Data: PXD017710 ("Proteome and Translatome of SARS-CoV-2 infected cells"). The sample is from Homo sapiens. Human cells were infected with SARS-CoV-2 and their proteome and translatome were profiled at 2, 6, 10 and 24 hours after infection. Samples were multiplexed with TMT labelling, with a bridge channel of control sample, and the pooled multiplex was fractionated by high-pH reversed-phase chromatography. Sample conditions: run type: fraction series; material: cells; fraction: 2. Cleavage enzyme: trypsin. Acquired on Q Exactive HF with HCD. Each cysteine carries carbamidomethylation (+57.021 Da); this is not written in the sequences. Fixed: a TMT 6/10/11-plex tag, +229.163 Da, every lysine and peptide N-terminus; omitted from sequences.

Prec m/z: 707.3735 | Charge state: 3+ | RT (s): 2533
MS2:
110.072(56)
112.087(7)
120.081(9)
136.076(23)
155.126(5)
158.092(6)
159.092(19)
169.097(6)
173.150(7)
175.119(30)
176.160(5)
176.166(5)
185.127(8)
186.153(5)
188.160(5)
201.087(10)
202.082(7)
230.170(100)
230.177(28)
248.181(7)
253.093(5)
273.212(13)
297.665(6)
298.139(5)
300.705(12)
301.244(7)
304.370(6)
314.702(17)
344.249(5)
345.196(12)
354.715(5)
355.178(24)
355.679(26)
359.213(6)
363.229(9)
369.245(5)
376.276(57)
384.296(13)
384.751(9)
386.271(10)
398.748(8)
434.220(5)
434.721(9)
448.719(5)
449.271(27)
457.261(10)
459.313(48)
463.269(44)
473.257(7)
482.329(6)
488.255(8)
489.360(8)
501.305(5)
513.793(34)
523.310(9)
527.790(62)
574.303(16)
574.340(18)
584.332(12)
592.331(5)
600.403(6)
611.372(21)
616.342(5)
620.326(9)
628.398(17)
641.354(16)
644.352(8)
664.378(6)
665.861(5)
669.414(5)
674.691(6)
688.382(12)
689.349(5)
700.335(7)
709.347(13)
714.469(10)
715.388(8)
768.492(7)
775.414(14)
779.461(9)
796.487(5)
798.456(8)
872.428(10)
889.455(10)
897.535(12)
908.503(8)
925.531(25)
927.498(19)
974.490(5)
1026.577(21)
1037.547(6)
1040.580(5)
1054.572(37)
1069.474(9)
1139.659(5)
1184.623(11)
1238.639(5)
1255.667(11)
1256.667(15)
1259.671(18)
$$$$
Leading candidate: RIEPAEELNSNDM(ox)K
Confidence: 0.99
Modified residues: oxidation on M13
Formula: C83[13C]8H152N22[15N]2O31S
Calculated monoisotopic mass: 2119.0985 Da
Precursor mass error: +0.1 ppm
Share of listed intensity explained: 47%
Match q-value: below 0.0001
Peak labels:
230.170: intact tag
527.790: b7 2+
376.276: y1
459.313: y2-CH4SO
463.269: b6 2+
1054.572: b7
925.531: b6
1026.577: a7
611.372: b3-NH3
574.340: y3-CH4SO
314.702: b3 2+
628.398: b3
641.354: b9 2+
775.414: y5-CH4SO
688.382: y4-CH4SO
584.332: b8 2+
897.535: a6
889.455: y6-CH4SO
386.271: b1
620.326: y3-H2O
363.229: b4 2+
779.461: b5-NH3
523.310: y2
398.748: b5 2+
908.503: b6-NH3
112.087: immonium R-NH3
768.492: a5
482.329: b2-NH3
600.403: a3
1037.547: b7-NH3
796.487: b5
298.139: int. EPA
354.715: b4-NH3 2+